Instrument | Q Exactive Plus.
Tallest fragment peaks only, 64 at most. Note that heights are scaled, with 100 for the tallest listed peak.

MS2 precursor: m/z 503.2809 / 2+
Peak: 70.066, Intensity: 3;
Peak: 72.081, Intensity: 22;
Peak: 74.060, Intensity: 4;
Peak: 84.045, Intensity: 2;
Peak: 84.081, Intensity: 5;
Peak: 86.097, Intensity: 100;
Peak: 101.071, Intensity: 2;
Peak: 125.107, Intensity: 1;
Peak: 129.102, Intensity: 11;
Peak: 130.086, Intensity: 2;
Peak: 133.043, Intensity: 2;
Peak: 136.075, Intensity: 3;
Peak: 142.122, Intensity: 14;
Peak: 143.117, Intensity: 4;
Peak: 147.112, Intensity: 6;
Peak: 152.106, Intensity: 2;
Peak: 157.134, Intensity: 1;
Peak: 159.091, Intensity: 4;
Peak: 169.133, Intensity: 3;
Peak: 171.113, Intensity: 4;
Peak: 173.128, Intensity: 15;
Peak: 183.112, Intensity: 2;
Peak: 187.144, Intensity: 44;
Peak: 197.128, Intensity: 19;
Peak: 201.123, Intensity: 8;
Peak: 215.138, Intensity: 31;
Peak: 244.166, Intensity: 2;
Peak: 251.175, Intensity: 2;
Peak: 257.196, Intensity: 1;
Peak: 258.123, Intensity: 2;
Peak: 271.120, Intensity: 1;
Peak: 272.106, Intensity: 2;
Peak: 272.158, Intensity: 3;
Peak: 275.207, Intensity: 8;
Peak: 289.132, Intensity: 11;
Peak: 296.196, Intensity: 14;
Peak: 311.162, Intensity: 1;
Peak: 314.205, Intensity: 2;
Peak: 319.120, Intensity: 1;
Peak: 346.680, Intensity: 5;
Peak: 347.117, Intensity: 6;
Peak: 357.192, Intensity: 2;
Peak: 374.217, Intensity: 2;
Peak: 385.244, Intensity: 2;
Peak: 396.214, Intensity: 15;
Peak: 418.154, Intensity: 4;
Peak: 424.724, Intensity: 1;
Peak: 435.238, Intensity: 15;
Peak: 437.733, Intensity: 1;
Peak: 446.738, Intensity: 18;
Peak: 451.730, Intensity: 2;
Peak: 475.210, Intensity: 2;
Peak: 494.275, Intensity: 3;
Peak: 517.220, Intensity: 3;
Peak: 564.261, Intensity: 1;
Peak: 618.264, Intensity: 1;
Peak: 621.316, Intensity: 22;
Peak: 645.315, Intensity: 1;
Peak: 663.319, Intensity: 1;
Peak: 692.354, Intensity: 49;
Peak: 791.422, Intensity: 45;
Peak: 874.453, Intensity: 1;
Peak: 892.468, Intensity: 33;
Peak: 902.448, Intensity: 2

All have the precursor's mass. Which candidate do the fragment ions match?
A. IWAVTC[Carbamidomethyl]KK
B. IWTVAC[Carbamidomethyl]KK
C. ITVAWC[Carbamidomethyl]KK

Choice C (ITVAWC[Carbamidomethyl]KK).

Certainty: 99%
Peak annotations:
imm. L/I: 86.097
y5: 692.354
y6: 791.422
a2: 187.144
y7: 892.468
b2: 215.138
imm. V: 72.081
y4: 621.316
b2-H2O: 197.128
y7++: 446.738
internal-TV-CO: 173.128
y6++: 396.214
y3: 435.238
b3-H2O: 296.196
y1-H2O: 129.102
internal-C[Carbamidomethyl]K: 289.132
y2: 275.207
internal-TV: 201.123
y1: 147.112
internal-WC[Carbamidomethyl]: 347.117
imm. K-NH3: 84.081
y5++: 346.680
internal-AWC[Carbamidomethyl]: 418.154
imm. W: 159.091
imm. T: 74.060
internal-VA-CO: 143.117
internal-VA: 171.113
internal-TVA: 272.158
prec-H2O++: 494.275
internal-VAWC[Carbamidomethyl]: 517.220
y1-NH3: 130.086
internal-WC[Carbamidomethyl]K: 475.210
internal-AW: 258.123
imm. C(cam): 133.043
b3: 314.205
internal-VAW: 357.192
internal-TV-H2O: 183.112
b4: 385.244
y2-H2O: 257.196
y7-H2O: 874.453
internal-WC[Carbamidomethyl]-CO: 319.120
y4++: 311.162
y7-H2O++: 437.733